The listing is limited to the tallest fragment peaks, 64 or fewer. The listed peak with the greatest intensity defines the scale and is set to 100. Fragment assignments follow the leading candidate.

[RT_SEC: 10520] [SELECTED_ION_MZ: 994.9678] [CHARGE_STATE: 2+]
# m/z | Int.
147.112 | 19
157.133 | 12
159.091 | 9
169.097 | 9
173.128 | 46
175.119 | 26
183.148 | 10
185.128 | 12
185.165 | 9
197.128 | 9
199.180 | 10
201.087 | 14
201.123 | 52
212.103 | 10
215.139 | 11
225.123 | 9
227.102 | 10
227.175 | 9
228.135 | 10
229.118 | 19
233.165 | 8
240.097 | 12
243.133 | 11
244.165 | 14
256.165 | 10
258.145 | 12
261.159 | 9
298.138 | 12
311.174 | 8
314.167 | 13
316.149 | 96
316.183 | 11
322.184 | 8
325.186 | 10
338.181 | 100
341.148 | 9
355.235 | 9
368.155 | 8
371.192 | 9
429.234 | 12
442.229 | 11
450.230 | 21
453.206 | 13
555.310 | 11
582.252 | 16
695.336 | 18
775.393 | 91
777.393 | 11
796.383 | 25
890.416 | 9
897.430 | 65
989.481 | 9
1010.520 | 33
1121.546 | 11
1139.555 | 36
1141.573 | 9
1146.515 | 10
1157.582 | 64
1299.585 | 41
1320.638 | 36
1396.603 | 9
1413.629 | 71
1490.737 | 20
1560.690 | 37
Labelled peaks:
y1: 175.12
y2: 338.18
y3: 453.21
y4: 582.25
y5: 695.34
y6: 796.38
y7: 897.43
y8: 1010.52
y9: 1139.56
y10: 1299.59
y11: 1413.63
y12: 1560.69
b2: 201.12
b3: 316.15
b4: 429.23
y9-H2O: 1121.55
y11-NH3: 1396.60
b3-H2O: 298.14
a2: 173.13
internal-IT-H2O: 197.13
internal-IT: 215.14
internal-EI-H2O: 225.12
internal-LD: 229.12
internal-LF-CO: 233.17
internal-EI: 243.13
internal-LF: 261.16
Interpretation: SLDLFNC[+57.0215]EITTLEDYR (confidence 0.99)
Mods: carbamidomethylation on C7
Molecular formula: C86H133N21O31S
Theoretical neutral mass: 1987.9197 Da
Precursor error: +0.7 ppm
Explained intensity: 58%
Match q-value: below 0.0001
From protein: Acidic leucine-rich nuclear phosphoprotein 32 family member E (anp32e, Q6NUW5)
Position in protein: 117-132
Species: Danio rerio
Measured neutral mass: 1987.921 Da
Stretches of unproven order: S1-L2

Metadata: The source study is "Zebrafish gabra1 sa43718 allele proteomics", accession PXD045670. The analysed material came from Danio rerio. Digestion protease: trypsin. The instrument used was Q Exactive.